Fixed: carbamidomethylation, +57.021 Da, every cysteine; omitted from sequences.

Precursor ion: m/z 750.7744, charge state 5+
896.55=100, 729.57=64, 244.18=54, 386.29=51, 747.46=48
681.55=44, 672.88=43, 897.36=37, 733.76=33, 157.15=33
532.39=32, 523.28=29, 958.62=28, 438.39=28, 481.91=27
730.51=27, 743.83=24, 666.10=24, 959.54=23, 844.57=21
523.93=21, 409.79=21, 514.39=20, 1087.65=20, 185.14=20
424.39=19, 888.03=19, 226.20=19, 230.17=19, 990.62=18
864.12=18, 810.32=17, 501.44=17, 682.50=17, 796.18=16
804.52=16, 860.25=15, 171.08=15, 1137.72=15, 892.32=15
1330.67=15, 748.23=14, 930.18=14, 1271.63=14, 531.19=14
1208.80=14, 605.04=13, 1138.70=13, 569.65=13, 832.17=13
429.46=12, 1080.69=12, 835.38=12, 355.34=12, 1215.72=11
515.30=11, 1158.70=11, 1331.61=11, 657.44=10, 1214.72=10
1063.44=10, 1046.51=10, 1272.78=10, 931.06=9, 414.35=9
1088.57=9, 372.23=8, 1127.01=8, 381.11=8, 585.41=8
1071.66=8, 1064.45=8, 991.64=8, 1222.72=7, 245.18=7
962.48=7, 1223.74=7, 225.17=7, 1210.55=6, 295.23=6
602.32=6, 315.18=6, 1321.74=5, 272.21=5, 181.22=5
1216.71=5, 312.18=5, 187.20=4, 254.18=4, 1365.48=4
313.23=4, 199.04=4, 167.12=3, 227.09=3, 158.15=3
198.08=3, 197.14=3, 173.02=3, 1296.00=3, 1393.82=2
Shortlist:
  SPQNSHSHSTPSSSVRPNSPSPTALAFGDHPIVQPK at M+1, 90%
  SPQNSHSHSTPSSSVRPN[Deamidated]SPSPTALAFGDHPIVQPK, 5%
Either deamidation, or the instrument picked a heavier isotope.
Theoretical neutral mass: 3747.8353 Da; Intensity explained: 40%; Bonds covered: 15 of 35; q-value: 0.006; Precursor neutral mass: 3748.836 Da (M+1 peak); Residues the ladder does not order: S1-P2, Q3-S5, H6-H8, S12-S21, P22-A24, G28-D29, P31-V33, P35-K36
Annotation under the best match:
* 157.15 = a2
* 167.12 = b2-H2O
* 185.14 = b2
* 226.20 = y2-H2O
* 244.18 = y2
* 295.23 = b3-H2O
* 372.23 = y3
* 409.79 = y7++
* 438.39 = b8++
* 481.91 = b9++
* 514.39 = b5
* 532.39 = b10++
* 569.65 = y10++
* 605.04 = y11++
* 681.55 = y6
* 682.50 = y6 iso1
* 796.18 = y15++
* 810.32 = b24+++
* 864.12 = y25+++
* 896.55 = y26+++
* 930.18 = y27+++
* 962.48 = b9
* 990.62 = y9
* 991.64 = y9 iso1
* 1046.51 = b10-NH3
* 1063.44 = b10
* 1064.45 = b10 iso1
* 1137.72 = y10
* 1138.70 = y10 iso1
* 1208.80 = y11
* 1214.72 = b24++
* 1321.74 = y12

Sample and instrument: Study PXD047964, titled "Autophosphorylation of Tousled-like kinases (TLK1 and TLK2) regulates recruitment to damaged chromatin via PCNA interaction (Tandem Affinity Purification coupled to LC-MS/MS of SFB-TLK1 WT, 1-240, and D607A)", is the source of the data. Organism(s): Homo sapiens. Sample details: strain: HEK293T; material: cells; treatment: tandem affinity purification with SFB-TLK1 bait; extract: streptavidin and S-protein affinity purified complexes. The proteins were cleaved with trypsin. Instrument of acquisition: Orbitrap Fusion Lumos. Expect fragment mass errors of up to 0.5 m/z.